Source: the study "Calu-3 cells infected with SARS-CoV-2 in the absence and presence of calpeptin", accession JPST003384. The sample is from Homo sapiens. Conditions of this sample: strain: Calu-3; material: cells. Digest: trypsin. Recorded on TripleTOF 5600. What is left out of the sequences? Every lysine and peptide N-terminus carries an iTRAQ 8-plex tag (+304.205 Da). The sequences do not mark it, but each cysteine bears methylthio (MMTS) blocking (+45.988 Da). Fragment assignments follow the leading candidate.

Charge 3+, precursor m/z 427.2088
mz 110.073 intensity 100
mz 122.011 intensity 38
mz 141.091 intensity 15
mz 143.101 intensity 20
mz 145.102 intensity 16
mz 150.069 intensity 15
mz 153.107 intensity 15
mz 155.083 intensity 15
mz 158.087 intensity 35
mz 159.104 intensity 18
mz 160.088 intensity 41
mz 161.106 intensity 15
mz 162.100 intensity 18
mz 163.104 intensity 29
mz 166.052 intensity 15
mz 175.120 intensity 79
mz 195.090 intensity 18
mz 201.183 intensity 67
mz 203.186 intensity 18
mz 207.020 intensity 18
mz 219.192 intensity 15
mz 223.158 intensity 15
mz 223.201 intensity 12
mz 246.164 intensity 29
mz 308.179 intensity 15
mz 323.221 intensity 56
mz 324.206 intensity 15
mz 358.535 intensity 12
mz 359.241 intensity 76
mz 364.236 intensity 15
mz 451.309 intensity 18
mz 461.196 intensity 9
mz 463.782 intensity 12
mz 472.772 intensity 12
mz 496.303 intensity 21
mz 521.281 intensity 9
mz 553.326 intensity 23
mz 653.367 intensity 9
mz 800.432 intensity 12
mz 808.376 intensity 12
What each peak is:
ion	m/z
y(1)	175.120
y(3)	359.241
y(4)	496.303
y(5)	553.326
b(6)(2+)	461.196
Imm-H	110.073
Interpretation: CGESGHLAR - 0.95
Matched intensity: 31%
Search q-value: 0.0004
Source protein: CCHC-type zinc finger nucleic acid binding protein (CNBP, P62633)
Position in protein: 161-169
Organism: Homo sapiens
Measured neutral mass: 1278.605 Da